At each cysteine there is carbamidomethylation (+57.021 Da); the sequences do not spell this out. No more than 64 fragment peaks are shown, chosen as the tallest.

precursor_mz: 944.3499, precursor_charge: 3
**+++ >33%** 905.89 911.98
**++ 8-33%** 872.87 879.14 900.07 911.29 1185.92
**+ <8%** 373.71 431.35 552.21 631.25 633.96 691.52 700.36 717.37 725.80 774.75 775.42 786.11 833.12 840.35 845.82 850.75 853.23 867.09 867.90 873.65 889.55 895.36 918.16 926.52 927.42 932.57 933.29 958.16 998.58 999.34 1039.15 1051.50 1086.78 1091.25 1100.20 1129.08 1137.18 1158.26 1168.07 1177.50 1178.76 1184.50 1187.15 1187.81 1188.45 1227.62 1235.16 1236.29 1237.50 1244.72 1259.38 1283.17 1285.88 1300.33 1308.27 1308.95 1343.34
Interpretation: NTFT[Phospho]AWS[Phospho]EEGS[Phospho]DYEIDDRDVNK (low); alternatively NT[Phospho]FT[Phospho]AWSEEGS[Phospho]DYEIDDRDVNK (very low); alternatively NTFT[Phospho]AWS[Phospho]EEGSDY[Phospho]EIDDRDVNK (very low); alternatively NT[Phospho]FTAWS[Phospho]EEGS[Phospho]DYEIDDRDVNK (very low)
Same sequence; the site is what is uncertain.
Measured neutral mass: 2830.028 Da
Peak labels under the best match:
  911.98 precursor-H3PO4+++
  1185.92 y19-H3PO4++
  872.87 y20+++
  1235.16 y19++
  932.57 y15++
  633.96 y10++
  1259.38 y20-H3PO4++
  431.35 y7++

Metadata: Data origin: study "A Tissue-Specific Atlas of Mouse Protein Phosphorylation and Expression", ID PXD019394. The specimen is from Mus musculus. The sample: run type: fraction series; material: testis; extract: phosphopeptides, SCX-IMAC enrichment; fraction: 5. Peptides were generated by digestion with trypsin. Measured on LTQ Orbitrap (CID). Fragment m/z values are accurate only to about 0.5.